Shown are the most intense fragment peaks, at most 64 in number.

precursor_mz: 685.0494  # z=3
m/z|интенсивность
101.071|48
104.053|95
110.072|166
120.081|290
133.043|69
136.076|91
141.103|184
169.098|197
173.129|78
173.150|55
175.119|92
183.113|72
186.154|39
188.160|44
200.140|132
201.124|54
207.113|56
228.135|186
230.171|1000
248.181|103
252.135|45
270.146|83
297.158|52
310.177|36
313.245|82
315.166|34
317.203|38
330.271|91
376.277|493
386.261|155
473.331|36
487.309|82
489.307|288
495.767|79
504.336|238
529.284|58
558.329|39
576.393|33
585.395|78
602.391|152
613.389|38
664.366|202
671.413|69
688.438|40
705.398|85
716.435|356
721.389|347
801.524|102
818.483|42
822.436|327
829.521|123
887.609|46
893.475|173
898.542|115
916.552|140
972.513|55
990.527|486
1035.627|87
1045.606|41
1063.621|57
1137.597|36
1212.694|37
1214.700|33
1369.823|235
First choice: MK[TMT6plex]LNISFPATGC[Carbamidomethyl]QK[TMT6plex]
Confidence: 99%
Modifications: a TMT 6/10/11-plex tag on K2, carbamidomethylation on C12 and a TMT 6/10/11-plex tag on K14
Formula: C85[13C]8H155N21[15N]2O24S2
Calculated mass: 2052.1266 Da
Mass error: -0.1 ppm
Intensity explained: 79%
Source protein: Small ribosomal subunit protein eS6 (RPS6, P62753)
Residues: 1-14
Measured neutral mass: 2052.126 Da
Fragment matches:
* 101.071 = immonium Q
* 104.053 = immonium M
* 120.081 = immonium F
* 133.043 = immonium C(cam)
* 141.103 = internal PA-28
* 169.098 = internal PA
* 173.129 = internal IS-28
* 183.113 = internal IS-18
* 200.140 = internal LN-28
* 201.124 = internal IS
* 228.135 = internal LN
* 230.171 = cleaved tag
* 252.135 = internal PAT-18
* 270.146 = internal PAT
* 297.158 = internal NIS-18
* 315.166 = internal NIS
* 376.277 = y1
* 487.309 = y2-17
* 489.307 = b2
* 495.767 = y7^2
* 504.336 = y2
* 585.395 = internal K[TMT6plex]LN
* 602.391 = b3
* 664.366 = y3
* 688.438 = a4
* 716.435 = b4
* 721.389 = y4
* 801.524 = a5
* 822.436 = y5
* 829.521 = b5
* 893.475 = y6
* 898.542 = b6-18
* 916.552 = b6
* 972.513 = y7-18
* 990.527 = y7
* 1035.627 = a7
* 1045.606 = b7-18
* 1063.621 = b7
* 1137.597 = y8

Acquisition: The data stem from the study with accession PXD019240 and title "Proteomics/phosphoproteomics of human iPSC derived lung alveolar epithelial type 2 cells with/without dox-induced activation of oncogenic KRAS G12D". This one is from Homo sapiens. Sample details: strain: iPSC line with NKX2-1 GFP and SFTPC tdTomato reporters; material: iPSC-derived alveolar epithelial type 2 cells; genotype: doxycycline-inducible KRAS G12D in AAVS1; extract: whole proteome; tmt mix: doxycycline vs vehicle. Proteolysis: trypsin. Mass spectrometer used: Q Exactive HF-X. Peaks come from MaxQuant's processed lists, in which most multiply charged fragments are given as 1+.